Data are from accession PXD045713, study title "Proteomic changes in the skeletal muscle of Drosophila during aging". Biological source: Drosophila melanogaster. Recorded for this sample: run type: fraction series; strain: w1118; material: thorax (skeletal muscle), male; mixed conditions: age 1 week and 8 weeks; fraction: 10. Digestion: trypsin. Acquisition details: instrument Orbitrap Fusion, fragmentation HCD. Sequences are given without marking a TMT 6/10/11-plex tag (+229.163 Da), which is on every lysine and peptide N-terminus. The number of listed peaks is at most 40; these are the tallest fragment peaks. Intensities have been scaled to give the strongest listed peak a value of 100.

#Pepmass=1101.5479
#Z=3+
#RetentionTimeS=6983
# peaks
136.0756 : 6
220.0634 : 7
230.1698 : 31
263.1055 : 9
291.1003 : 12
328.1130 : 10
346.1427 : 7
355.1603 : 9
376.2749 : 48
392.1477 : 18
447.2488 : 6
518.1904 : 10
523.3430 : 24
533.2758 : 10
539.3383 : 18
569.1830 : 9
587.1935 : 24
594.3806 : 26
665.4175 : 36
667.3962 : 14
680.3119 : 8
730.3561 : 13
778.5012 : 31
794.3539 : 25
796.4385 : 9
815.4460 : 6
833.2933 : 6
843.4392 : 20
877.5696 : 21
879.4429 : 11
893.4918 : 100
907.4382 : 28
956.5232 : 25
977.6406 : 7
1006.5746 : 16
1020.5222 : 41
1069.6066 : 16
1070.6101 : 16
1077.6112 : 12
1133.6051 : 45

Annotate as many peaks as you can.
- y5, 893.4918
- y1, 376.2749
- b8, 1133.6051
- b7, 1020.5222
- intact tag, 230.1698
- b6, 907.4382
- b7-CH4SO, 956.5232
- b5, 794.3539
- internal-PDDSGD, 587.1935
- b6-CH4SO, 843.4392
- y2, 539.3383
- y6, 1006.5746
- b8-CH4SO isotope, 1070.6101
- b8-CH4SO, 1069.6066
- y3, 667.3962
- b5-CH4SO, 730.3561
- y7, 1077.6112
- a6, 879.4429
- b3, 533.2758
- internal-PDD, 328.1130
- internal-PEQ, 355.1603
- y4, 796.4385
- b4, 680.3119
- imm. Y, 136.0756
- y5 2+, 447.2488

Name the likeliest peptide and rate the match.
SSEM[Oxidation]NILLPDDSGDYTELALPEQYK
Assignment confidence: very high

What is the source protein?
Adenylyl cyclase-associated protein (capt, Q9VPX6), residues 742 to 766.

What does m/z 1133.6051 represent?
m/z 1133.6051 is b8: the first 8 residues (SSEMNILL), charge 1+.

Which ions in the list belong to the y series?
y1, y2, y3, y4, y5, y6 and y7.